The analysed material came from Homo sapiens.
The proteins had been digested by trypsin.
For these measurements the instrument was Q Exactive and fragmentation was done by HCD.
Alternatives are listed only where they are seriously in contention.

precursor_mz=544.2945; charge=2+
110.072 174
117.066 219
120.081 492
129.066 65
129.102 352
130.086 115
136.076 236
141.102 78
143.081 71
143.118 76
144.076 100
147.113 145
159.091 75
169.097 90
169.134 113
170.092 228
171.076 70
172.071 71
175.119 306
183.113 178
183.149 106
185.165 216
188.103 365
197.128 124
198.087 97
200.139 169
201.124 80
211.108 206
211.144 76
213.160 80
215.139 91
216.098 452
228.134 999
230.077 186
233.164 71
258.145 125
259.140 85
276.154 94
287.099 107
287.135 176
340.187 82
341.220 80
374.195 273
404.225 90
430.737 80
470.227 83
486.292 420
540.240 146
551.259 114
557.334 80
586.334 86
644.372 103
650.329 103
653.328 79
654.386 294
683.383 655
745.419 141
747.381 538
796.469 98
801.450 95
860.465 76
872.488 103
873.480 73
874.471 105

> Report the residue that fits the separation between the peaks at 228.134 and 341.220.
Observed 113.086, residue mass 113.084, matched to leucine or isoleucine (L/I).

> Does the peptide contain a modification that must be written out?
Yes. Modification list: oxidation on M6.

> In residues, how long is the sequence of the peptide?
It contains 10 residues.

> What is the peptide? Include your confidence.
LNLPVM[Oxidation]GATR, 90%

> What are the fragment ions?
m/z 175.119: y(1)
m/z 200.139: a(2)
m/z 211.108: b(2)-NH3
m/z 228.134: b(2)
m/z 259.140: y(2)-NH3
m/z 341.220: b(3)
m/z 374.195: y(7)²⁺
m/z 404.225: y(4)
m/z 430.737: y(8)²⁺
m/z 551.259: y(5)
m/z 586.334: y(6)-CH4SO
m/z 650.329: y(6)
m/z 683.383: y(7)-CH4SO
m/z 747.381: y(7)
m/z 796.469: y(8)-CH4SO
m/z 860.465: y(8)